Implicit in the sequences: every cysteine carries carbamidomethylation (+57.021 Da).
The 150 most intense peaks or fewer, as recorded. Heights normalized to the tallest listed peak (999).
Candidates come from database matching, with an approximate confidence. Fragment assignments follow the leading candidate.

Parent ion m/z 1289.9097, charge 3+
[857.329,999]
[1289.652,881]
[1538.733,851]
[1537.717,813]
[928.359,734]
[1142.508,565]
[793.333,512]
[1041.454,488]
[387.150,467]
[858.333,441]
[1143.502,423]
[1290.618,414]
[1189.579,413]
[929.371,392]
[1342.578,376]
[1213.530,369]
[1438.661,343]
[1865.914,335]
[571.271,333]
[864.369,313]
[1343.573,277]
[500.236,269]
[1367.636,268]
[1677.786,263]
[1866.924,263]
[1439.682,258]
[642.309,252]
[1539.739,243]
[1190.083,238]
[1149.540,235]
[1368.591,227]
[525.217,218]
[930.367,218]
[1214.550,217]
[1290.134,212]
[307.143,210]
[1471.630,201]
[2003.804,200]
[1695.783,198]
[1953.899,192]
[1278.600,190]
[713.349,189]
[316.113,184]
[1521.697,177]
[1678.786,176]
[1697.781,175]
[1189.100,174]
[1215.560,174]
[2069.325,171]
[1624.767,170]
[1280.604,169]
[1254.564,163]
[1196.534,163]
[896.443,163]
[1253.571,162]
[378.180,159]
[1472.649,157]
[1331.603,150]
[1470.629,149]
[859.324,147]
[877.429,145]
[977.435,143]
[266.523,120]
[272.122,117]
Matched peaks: [(307.143, "y2"), (378.180, "y3"), (525.217, "y4"), (857.329, "y7"), (928.359, "y8"), (1041.454, "y9"), (1142.508, "y10"), (1213.530, "y11"), (1342.578, "y12"), (1470.629, "y14"), (793.333, "y15^2"), (316.113, "b3"), (387.150, "b4"), (500.236, "b5"), (571.271, "b6"), (642.309, "b7"), (713.349, "b8"), (1253.571, "b12"), (1367.636, "b13"), (1438.661, "b14"), (1537.717, "b15"), (1624.767, "b16"), (1695.783, "b17"), (1865.914, "b19"), (864.369, "y8-CH4SO"), (1149.540, "y11-CH4SO"), (1196.534, "y11-NH3"), (1677.786, "b17-H2O"), (1254.564, "b26-H2O^2"), (272.122, "internal AEA"), (858.333, "y7 iso1"), (859.324, "y7 iso2"), (929.371, "y8 iso1"), (930.367, "y8 iso2"), (1143.502, "y10 iso1"), (1214.550, "y11 iso1"), (1215.560, "y11 iso2"), (1343.573, "y12 iso1"), (1439.682, "b14 iso1"), (1471.630, "y14 iso1"), (1472.649, "y14 iso2"), (1538.733, "b15 iso1"), (1539.739, "b15 iso2"), (1678.786, "b17-H2O iso1"), (1866.924, "b19 iso1")]
Proposed peptide: DAEALAAAQQHFNAVSAGLSSNEDGAEATLAGQM[Oxidation]M[Oxidation]ACK 99%
Formula: C157H251N47O61S3; Bonds covered: 24 of 37; Protein's organism: Homo sapiens; Stretches of unproven order: D1-E3, Q9-F12, G18-L19, S20-E23, G25-A26, G32-M34, C37-K38

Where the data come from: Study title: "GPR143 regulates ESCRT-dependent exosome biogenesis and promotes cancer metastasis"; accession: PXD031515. Taxon: Homo sapiens. Which instrument? Q Exactive.